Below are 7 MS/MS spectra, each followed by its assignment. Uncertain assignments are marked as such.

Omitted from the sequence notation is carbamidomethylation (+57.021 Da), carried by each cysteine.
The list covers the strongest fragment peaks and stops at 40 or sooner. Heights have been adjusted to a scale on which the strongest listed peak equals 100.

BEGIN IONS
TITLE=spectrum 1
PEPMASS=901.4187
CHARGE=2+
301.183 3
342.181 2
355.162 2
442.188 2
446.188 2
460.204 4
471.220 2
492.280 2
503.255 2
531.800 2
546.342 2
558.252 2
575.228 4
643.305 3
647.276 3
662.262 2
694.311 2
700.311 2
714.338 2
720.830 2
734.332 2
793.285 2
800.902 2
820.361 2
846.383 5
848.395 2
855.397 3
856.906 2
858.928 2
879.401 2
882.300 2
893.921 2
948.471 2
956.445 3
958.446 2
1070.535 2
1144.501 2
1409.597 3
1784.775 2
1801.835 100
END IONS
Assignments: 442.188 -> b4-H2O | 460.204 -> b4 | 492.280 -> y4-H2O | 575.228 -> b5 | 662.262 -> b6 | 694.311 -> b13-H2O(2+) | 846.383 -> b8 | 855.397 -> y7 | 956.445 -> y8
Possible identities:
#1 DKDTDSAITNCALSYK [0.90]
Modifications: only the fixed ones

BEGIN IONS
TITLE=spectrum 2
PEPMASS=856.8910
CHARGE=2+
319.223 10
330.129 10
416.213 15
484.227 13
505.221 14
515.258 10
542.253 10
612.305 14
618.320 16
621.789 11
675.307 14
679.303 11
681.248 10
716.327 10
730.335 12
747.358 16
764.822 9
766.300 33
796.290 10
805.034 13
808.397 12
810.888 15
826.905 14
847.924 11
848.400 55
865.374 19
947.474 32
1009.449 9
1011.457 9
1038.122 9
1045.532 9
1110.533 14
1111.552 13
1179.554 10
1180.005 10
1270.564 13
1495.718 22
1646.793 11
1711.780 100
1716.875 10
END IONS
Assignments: 505.221 -> y4 | 618.320 -> y5 | 730.335 -> y6-NH3 | 747.358 -> y6 | 764.822 -> y12(2+) | 766.300 -> b6 | 848.400 -> y7 | 865.374 -> b7 | 947.474 -> y8 | 1110.533 -> y9 | 1270.564 -> y10
Possible identities:
#1 ALEECYVTEIDQDK [0.99]
Modifications: only the fixed ones

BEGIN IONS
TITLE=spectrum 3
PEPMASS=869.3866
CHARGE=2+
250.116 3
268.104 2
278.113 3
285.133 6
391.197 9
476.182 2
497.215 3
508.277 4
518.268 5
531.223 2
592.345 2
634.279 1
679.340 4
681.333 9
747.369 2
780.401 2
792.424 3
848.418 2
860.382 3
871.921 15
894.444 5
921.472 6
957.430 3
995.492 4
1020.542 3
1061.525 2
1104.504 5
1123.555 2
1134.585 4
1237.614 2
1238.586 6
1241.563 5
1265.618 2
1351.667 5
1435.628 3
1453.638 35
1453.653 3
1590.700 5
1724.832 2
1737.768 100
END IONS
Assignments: 285.133 -> b2 | 497.215 -> b4 | 634.279 -> b5 | 860.382 -> prec-H2O(2+) | 957.430 -> y7 | 1104.504 -> y8 | 1241.563 -> y9 | 1435.628 -> y11-H2O | 1453.638 -> y11 | 1590.700 -> y12 | 1737.768 -> prec
Possible identities:
#1 FHPDHFTCTFCLR [0.90]
Modifications: only the fixed ones

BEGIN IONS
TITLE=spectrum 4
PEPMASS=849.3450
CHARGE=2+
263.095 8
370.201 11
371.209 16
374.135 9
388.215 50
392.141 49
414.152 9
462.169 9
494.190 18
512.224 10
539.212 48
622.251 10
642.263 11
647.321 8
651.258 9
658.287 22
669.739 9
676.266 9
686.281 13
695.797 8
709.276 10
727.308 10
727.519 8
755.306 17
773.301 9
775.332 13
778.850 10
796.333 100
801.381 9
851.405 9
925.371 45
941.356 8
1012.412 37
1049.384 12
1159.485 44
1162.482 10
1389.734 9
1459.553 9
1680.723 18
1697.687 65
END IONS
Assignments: 539.212 -> y6 | 755.306 -> y8-H2O | 773.301 -> y8 | 796.333 -> b6 | 925.371 -> b7 | 1159.485 -> b9 | 1162.482 -> y11 | 1697.687 -> prec
Possible identities:
#1 DWSFPYEFSYGADGG [0.45]
#2 DWSFPYESFYGADGG [0.05]
The peaks leave doubt about the order of one residue pair.

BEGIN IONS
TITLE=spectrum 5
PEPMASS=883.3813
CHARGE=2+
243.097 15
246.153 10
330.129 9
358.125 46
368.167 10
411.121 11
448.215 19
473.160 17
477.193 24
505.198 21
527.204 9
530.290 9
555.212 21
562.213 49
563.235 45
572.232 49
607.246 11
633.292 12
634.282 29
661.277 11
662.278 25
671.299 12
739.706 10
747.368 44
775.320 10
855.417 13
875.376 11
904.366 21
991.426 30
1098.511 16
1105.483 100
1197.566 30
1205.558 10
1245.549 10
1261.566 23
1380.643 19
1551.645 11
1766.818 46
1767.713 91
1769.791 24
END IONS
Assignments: 243.097 -> b2 | 246.153 -> y2 | 330.129 -> a3 | 358.125 -> b3 | 448.215 -> y4 | 505.198 -> b4 | 562.213 -> b5 | 563.235 -> y5 | 634.282 -> y6 | 661.277 -> b6 | 747.368 -> y7 | 775.320 -> b7 | 904.366 -> b8 | 991.426 -> y9 | 1105.483 -> y10 | 1261.566 -> y12
Possible identities:
#1 (+26)-SEDFGVNEDLADSDAR [0.90]
Modifications: an acetaldehyde adduct on the N-terminus

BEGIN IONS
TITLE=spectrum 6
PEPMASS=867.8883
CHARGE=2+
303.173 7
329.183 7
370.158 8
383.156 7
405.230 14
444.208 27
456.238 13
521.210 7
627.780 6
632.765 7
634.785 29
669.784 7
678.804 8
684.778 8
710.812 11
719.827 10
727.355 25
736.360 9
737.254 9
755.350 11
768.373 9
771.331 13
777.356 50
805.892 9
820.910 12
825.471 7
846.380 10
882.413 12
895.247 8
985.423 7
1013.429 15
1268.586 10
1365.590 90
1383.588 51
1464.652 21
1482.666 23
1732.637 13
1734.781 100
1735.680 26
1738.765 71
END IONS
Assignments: 632.765 -> b11-H2O(2+) | 777.356 -> b14(2+) | 846.380 -> b7 | 1365.590 -> b12-H2O | 1383.588 -> b12 | 1464.652 -> b13-H2O | 1482.666 -> b13 | 1734.781 -> prec
Possible identities:
#1 THIQDNHDGTYTVAY [0.55]

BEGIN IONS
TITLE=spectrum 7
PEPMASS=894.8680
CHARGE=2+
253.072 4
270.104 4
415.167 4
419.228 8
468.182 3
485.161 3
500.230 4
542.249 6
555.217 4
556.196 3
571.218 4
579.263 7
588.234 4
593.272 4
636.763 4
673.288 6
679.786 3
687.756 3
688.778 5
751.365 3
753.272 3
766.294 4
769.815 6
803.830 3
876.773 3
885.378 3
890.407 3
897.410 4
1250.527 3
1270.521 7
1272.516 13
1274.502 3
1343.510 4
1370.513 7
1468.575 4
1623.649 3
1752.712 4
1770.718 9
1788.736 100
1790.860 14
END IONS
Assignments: 270.104 -> a2 | 419.228 -> y4 | 555.217 -> b10(2+) | 579.263 -> y5 | 1370.513 -> b12 | 1623.649 -> b15 | 1788.736 -> prec
Possible identities:
#1 CHDAATGVHCTCPVGF [0.70]

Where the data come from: Derived from Homo sapiens. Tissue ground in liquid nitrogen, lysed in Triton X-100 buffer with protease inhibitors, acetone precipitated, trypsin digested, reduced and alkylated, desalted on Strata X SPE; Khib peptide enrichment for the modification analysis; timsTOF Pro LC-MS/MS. Cleaved with trypsin. Data were collected on timsTOF Pro. Note that fragments of known charge are reported as if singly charged.